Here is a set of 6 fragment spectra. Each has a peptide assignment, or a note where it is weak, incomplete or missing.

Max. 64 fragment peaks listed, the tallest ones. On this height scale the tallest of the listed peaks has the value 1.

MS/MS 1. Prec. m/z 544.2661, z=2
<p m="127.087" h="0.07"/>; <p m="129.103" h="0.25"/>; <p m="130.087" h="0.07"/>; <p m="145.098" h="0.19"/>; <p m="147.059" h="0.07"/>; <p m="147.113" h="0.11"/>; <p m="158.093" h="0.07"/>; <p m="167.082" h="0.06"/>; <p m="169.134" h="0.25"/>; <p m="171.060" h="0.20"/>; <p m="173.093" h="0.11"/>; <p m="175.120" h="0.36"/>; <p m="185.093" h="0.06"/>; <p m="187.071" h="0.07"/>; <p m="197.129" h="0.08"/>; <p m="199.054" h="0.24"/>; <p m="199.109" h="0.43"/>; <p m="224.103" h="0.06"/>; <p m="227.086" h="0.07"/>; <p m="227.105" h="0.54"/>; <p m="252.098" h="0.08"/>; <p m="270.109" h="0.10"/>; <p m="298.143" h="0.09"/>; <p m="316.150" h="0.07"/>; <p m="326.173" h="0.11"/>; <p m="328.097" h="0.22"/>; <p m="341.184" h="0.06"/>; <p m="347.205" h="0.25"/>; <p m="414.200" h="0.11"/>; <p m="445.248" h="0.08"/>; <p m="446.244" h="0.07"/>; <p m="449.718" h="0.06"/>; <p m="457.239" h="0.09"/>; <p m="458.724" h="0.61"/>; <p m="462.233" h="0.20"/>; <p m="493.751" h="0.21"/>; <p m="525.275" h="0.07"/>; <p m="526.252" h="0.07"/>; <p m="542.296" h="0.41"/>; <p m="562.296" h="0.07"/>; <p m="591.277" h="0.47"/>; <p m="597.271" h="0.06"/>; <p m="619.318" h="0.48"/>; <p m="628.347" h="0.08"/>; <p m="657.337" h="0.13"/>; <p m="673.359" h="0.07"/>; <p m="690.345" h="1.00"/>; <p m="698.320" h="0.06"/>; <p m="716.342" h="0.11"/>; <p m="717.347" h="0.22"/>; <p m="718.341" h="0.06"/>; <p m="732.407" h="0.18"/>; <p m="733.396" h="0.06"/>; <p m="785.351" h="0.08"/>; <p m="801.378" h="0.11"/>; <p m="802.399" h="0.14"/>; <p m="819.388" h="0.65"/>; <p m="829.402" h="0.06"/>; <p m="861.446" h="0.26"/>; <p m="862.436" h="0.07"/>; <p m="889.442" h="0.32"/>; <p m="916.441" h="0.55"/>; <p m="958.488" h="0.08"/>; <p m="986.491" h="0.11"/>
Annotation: nothing assigned
Leading candidate: unidentified

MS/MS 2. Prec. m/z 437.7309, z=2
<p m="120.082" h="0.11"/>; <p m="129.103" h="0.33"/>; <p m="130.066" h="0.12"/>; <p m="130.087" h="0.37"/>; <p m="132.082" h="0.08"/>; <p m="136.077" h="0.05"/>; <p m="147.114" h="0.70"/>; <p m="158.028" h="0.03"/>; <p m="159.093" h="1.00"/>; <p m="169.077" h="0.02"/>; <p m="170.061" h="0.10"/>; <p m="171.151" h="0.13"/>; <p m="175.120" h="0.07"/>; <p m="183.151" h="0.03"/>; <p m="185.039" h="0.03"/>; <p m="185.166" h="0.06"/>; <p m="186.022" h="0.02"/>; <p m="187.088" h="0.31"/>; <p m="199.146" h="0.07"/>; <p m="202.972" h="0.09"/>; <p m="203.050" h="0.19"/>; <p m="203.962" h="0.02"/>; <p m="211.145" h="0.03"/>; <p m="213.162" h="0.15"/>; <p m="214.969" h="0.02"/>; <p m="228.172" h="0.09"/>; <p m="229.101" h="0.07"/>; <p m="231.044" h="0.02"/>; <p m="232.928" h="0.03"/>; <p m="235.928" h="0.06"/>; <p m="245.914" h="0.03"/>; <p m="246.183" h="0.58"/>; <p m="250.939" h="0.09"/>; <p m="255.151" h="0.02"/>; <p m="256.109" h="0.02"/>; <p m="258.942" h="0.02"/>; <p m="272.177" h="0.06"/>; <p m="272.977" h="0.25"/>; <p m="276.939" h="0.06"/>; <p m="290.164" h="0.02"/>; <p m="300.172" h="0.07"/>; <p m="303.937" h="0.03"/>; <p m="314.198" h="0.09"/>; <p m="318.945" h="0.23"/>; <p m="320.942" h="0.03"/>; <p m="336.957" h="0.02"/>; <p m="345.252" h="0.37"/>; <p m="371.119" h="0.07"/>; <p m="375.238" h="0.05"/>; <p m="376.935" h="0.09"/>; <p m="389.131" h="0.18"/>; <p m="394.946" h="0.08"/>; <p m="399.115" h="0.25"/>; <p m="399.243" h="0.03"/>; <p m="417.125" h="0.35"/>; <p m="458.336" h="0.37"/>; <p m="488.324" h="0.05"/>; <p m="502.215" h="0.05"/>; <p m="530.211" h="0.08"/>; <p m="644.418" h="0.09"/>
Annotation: {"y1-H2O": 129.103, "y1-NH3": 130.087, "y1": 147.114, "Imm-W": 159.093, "VV-CO internal": 171.151, "LV-CO internal": 185.166, "VV internal": 199.146, "a2": 203.050, "LV internal": 213.162, "y2-H2O": 228.172, "b2": 231.044, "y2": 246.183, "WL-CO internal": 272.177, "WL internal": 300.172, "y5-NH3 2+": 314.198, "y3": 345.252, "a3": 389.131, "b3-H2O": 399.115, "WLV internal": 399.243, "b3": 417.125, "y4": 458.336, "a4": 502.215, "b4": 530.211, "y5": 644.418}
Leading candidate: C(pyrocam)SWLVVK
Certainty: 0.75
Not ruled out: none

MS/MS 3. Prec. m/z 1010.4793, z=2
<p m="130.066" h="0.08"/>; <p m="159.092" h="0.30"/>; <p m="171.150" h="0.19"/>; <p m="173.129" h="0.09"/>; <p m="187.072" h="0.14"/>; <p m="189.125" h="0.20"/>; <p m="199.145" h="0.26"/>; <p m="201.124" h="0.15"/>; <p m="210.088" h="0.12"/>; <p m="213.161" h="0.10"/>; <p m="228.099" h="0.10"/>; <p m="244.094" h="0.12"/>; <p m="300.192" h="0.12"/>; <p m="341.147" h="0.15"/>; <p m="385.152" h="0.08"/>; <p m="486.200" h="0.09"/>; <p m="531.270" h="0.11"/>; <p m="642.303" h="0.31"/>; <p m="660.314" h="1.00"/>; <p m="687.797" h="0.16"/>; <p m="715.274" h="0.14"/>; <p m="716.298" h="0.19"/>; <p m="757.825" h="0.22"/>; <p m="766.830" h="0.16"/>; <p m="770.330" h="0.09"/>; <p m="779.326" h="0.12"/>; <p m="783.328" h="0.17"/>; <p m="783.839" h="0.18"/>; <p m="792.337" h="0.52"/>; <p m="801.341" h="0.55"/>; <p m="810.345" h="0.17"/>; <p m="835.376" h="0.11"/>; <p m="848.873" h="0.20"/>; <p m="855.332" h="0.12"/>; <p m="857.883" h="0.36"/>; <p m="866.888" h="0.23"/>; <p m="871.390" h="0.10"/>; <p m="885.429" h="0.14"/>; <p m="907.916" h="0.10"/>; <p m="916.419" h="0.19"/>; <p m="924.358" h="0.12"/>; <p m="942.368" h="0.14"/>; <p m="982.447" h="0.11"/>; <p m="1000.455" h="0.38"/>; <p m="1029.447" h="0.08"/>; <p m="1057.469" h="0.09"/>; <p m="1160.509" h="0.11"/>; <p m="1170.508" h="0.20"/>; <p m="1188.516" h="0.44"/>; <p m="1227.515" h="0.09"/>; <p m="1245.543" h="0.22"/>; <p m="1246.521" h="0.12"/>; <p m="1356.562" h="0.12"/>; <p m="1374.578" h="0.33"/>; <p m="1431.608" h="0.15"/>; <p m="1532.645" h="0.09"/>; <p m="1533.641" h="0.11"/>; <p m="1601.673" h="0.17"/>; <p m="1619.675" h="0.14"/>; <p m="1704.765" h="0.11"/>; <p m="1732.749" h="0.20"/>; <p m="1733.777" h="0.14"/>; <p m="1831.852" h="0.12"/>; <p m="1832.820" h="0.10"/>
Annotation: {"Imm-W": 159.092, "VV-CO internal": 171.150, "SL-CO internal": 173.129, "AD internal": 187.072, "y2": 189.125, "VV internal": 199.145, "SL internal": 201.124, "LV internal": 213.161, "GAD internal": 244.094, "SLV internal": 300.192, "PGAD internal": 341.147, "b3-H2O": 385.152, "b4-H2O": 486.200, "SWTR internal": 531.270, "b5-H2O": 642.303, "b5": 660.314, "b13 2+": 687.797, "b14 2+": 716.298, "b15-H2O 2+": 757.825, "b15 2+": 766.830, "b16-H2O 2+": 801.341, "b16 2+": 810.345, "b17-H2O 2+": 857.883, "b17 2+": 866.888, "b8": 885.429, "b18-NH3 2+": 907.916, "b18 2+": 916.419, "b9-H2O": 982.447, "b9": 1000.455, "b10": 1057.469, "b11-H2O": 1170.508, "b11": 1188.516, "b12-H2O": 1227.515, "b12": 1245.543, "b13-H2O": 1356.562, "b13": 1374.578, "b14": 1431.608, "b15": 1532.645, "b15 isotope": 1533.641, "b16-H2O": 1601.673, "b16": 1619.675, "a17": 1704.765, "b17": 1732.749, "b18": 1831.852}
Leading candidate: ESWTRPGADGMGEGTSLVVA
Certainty: 0.99
Not ruled out: none

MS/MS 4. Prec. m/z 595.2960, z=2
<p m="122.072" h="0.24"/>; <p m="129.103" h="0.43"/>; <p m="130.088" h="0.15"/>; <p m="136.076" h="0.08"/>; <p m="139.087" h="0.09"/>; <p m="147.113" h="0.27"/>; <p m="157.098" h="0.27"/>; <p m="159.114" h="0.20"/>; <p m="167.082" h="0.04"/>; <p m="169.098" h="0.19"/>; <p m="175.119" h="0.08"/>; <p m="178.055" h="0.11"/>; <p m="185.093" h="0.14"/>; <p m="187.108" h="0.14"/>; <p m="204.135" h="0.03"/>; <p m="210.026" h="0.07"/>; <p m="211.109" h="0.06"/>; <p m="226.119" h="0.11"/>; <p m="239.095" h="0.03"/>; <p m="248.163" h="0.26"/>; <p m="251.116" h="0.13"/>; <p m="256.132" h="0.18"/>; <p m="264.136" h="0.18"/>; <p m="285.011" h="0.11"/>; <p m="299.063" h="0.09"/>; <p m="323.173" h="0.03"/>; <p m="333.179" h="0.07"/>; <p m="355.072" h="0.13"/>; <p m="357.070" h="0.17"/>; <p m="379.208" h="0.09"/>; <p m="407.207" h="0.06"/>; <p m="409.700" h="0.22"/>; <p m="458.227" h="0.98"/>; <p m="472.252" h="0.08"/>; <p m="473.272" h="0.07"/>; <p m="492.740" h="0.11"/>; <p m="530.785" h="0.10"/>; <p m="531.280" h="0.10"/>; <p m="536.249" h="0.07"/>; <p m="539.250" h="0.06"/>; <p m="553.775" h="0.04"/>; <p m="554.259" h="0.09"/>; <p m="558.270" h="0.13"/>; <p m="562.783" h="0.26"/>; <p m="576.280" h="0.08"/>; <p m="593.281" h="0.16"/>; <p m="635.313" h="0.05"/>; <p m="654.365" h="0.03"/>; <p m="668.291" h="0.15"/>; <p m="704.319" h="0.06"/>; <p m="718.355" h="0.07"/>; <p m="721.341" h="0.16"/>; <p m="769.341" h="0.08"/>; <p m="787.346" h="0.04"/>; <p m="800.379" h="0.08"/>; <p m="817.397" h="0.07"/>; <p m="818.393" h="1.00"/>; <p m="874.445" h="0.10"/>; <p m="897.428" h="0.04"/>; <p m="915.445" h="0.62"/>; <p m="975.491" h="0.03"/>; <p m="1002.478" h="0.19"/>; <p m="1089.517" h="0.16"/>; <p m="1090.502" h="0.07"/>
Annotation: {"y1-H2O": 129.103, "y1-NH3": 130.088, "y1": 147.113, "SP-CO internal": 157.098, "a2": 159.114, "SP-H2O internal": 167.082, "b2-H2O": 169.098, "SP internal": 185.093, "b2": 187.108, "PQ internal": 226.119, "y2": 248.163, "b3-H2O": 256.132, "PPQ internal": 323.173, "y7 2+": 409.700, "y8 2+": 458.227, "y9-H2O 2+": 492.740, "y10-H2O 2+": 536.249, "PPQSE internal": 539.250, "y5": 593.281, "PPQSEE internal": 668.291, "y6-NH3": 704.319, "y6": 721.341, "y7-H2O": 800.379, "y7": 818.393, "y8-H2O": 897.428, "y8": 915.445, "y9": 1002.478, "y10": 1089.517}
Leading candidate: VSSPPQSEETK selected as M+1
Certainty: 0.99
Not ruled out: none

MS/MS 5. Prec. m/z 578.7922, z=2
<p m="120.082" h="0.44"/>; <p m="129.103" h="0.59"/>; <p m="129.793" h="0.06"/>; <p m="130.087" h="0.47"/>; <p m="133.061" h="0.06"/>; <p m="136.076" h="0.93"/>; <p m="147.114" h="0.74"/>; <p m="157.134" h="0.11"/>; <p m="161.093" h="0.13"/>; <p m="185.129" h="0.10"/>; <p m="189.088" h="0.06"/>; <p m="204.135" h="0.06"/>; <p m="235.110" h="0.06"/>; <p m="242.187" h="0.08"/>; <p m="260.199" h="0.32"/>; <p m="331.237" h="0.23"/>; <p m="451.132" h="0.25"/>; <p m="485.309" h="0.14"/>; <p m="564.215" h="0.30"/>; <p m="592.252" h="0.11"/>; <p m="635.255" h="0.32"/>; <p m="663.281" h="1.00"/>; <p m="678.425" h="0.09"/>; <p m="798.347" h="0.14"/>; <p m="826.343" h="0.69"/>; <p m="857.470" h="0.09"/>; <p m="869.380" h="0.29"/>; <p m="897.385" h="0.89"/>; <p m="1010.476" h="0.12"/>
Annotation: {"y1-H2O": 129.103, "y1-NH3": 130.087, "Imm-Y": 136.076, "y1": 147.114, "AL-CO internal": 157.134, "AL internal": 185.129, "YA internal": 235.110, "y2-H2O": 242.187, "y2": 260.199, "y3": 331.237, "b5": 663.281, "a6": 798.347, "b6": 826.343, "a7": 869.380, "b7": 897.385, "b8": 1010.476}
Leading candidate: C(cam)RMSQYALK
Certainty: 0.55
Not ruled out: M(ox)SD(-h2o)FLAYALK (0.05)

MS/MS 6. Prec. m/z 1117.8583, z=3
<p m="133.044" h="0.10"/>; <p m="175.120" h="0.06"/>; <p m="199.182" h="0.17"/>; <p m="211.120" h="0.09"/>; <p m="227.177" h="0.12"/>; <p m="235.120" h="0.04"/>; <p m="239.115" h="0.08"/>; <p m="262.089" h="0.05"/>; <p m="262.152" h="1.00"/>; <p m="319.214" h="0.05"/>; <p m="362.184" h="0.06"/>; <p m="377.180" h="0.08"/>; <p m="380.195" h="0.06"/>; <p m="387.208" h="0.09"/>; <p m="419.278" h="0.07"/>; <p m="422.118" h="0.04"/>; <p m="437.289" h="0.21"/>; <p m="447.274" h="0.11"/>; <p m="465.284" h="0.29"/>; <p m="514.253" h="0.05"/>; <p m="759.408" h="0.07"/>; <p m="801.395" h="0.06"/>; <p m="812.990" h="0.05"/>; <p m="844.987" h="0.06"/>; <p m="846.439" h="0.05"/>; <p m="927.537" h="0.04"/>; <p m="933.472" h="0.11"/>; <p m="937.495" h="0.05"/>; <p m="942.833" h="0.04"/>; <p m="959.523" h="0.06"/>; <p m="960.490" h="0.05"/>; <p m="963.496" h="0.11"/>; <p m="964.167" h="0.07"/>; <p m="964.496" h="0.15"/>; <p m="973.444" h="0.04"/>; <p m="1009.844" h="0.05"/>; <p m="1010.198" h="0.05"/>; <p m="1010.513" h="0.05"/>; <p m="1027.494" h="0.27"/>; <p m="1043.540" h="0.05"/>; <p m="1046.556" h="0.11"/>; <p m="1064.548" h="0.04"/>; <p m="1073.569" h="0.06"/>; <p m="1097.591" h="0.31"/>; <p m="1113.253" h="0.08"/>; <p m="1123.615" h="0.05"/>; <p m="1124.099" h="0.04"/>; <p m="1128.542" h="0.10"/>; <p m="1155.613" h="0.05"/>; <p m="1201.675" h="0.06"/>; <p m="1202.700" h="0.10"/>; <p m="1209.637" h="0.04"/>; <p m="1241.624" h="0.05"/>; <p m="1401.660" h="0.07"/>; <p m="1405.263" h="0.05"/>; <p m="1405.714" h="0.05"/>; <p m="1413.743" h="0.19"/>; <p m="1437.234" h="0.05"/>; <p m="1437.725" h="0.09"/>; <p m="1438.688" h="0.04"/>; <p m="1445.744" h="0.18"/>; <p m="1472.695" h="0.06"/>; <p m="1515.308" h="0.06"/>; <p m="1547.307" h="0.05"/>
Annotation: {"Imm-C(cam)": 133.044, "a2": 199.182, "b2": 227.177, "b3": 387.208, "y9 2+": 514.253, "y7": 801.395, "y9-CH4SO": 963.496, "y9": 1027.494, "y10-CH4SO": 1064.548, "y10": 1128.542, "y11": 1241.624, "y12": 1401.660, "y13": 1472.695}
Leading candidate: IIC(cam)TC(cam)FN(deam)GASNISQAGALAC(cam)LTPEGLEAM(ox)HK
Certainty: 0.60
Not ruled out: IIC(cam)TC(cam)FNGASN(deam)ISQAGALAC(cam)LTPEGLEAM(ox)HK (0.15)
The doubt is over which residue is modified.

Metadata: The biological material was derived from Arabidopsis thaliana. Soluble protein extracts from 6-day-old seedlings grown on plates with or without the plastid translation inhibitor lincomycin were analysed by DDA proteomics to find chloroplast transit peptide fragments. Wild type and gun1 mutants were compared; the runs here are wild type (Col-0) only. Proteins were digested with trypsin. MS used: Q Exactive.